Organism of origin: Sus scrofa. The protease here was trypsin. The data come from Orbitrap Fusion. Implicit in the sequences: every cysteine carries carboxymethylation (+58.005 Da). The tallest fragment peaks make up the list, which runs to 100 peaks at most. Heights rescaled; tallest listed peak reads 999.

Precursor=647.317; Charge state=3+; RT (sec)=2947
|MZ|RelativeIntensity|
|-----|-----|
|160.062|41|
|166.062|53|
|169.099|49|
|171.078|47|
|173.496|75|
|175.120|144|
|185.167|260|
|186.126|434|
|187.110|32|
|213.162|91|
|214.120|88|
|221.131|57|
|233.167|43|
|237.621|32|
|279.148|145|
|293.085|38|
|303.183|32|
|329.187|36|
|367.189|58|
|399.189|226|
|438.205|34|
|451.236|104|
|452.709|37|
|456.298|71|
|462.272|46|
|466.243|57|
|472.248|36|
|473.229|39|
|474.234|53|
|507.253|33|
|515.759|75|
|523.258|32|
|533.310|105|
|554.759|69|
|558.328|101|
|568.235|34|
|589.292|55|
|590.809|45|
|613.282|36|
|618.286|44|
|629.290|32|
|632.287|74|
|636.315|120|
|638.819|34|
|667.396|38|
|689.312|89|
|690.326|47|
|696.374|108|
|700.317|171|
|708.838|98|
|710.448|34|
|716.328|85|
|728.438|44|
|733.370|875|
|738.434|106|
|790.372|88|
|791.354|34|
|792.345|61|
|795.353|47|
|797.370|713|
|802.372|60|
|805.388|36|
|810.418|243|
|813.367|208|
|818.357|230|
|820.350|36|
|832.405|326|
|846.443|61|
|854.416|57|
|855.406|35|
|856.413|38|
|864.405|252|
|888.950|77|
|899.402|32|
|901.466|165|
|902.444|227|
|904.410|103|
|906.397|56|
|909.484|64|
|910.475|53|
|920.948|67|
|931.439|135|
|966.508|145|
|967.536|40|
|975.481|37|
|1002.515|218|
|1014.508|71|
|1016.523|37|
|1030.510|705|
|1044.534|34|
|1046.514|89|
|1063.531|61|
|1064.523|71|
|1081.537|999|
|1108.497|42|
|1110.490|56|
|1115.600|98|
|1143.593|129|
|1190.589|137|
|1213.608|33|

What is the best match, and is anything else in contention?
- VLSRPNAM(diox)ELPSM(ox)YQR [0.90]

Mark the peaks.
175.120 y(1), 185.167 a(2), 213.162 b(2), 303.183 y(2), 367.189 y(6)-64^2, 399.189 y(6)^2, 451.236 b(8)^2, 456.298 b(4), 466.243 y(3), 515.759 b(9)^2, 613.282 y(4), 636.315 y(5)-64, 667.396 b(6), 700.317 y(5), 733.370 y(6)-64, 738.434 b(7), 797.370 y(6), 832.405 y(14)-64^2, 855.406 y(14)-18^2, 864.405 y(14)^2, 888.950 y(15)-64^2, 901.466 b(8), 920.948 y(15)^2, 1002.515 a(9), 1030.510 b(9), 1115.600 a(10), 1143.593 b(10)

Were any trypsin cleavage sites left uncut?
No site was missed.